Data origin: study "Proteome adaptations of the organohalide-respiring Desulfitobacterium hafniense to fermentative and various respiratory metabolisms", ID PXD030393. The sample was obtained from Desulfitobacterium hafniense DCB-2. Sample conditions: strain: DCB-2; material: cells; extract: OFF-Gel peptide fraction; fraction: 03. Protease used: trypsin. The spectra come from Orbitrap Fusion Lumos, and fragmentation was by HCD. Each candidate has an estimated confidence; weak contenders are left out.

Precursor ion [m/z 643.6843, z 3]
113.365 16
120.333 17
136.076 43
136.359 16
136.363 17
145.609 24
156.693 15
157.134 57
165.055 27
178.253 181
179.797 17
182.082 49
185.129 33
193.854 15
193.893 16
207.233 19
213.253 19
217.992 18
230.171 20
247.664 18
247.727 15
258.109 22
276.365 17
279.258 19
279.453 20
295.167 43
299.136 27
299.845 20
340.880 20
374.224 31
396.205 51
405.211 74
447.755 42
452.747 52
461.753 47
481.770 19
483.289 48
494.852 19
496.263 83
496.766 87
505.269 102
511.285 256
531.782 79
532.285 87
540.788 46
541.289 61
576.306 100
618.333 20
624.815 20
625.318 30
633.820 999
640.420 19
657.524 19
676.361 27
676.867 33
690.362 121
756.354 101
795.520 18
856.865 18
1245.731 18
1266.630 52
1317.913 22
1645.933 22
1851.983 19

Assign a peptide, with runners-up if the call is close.
(tmt)-SGHPGGSLSAADILAALY
Est. probability: 0.99
Other contenders: nothing close

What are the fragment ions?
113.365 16 ?
120.333 17 ?
136.076 43 immonium Y
136.359 16 ?
136.363 17 ?
145.609 24 ?
156.693 15 ?
157.134 57 int LA-CO
165.055 27 ?
178.253 181 ?
179.797 17 ?
182.082 49 y1
185.129 33 int LA
193.854 15 ?
193.893 16 ?
207.233 19 ?
213.253 19 ?
217.992 18 ?
230.171 20 intact tag
247.664 18 ?
247.727 15 ?
258.109 22 int AAD
276.365 17 ?
279.258 19 ?
279.453 20 ?
295.167 43 y2
299.136 27 int PGGS
299.845 20 ?
340.880 20 ?
374.224 31 b2
396.205 51 b7-H2O²⁺
405.211 74 b7²⁺
447.755 42 ?
452.747 52 b8-H2O²⁺
461.753 47 b8²⁺
481.770 19 ?
483.289 48 a3
494.852 19 ?
496.263 83 b9-H2O²⁺
496.766 87 b9-H2O²⁺ 13C
505.269 102 b9²⁺
511.285 256 b3
531.782 79 b10-H2O²⁺
532.285 87 b10-H2O²⁺ 13C
540.788 46 b10²⁺
541.289 61 b10²⁺ 13C
576.306 100 b11²⁺
618.333 20 ?
624.815 20 b12-H2O²⁺
625.318 30 b12-H2O²⁺ 13C
633.820 999 b12²⁺
640.420 19 ?
657.524 19 ?
676.361 27 ?
676.867 33 ?
690.362 121 b13²⁺
756.354 101 ?
795.520 18 ?
856.865 18 ?
1245.731 18 ?
1266.630 52 b12
1317.913 22 ?
1645.933 22 ?
1851.983 19 ?

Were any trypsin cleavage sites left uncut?
The peptide contains none.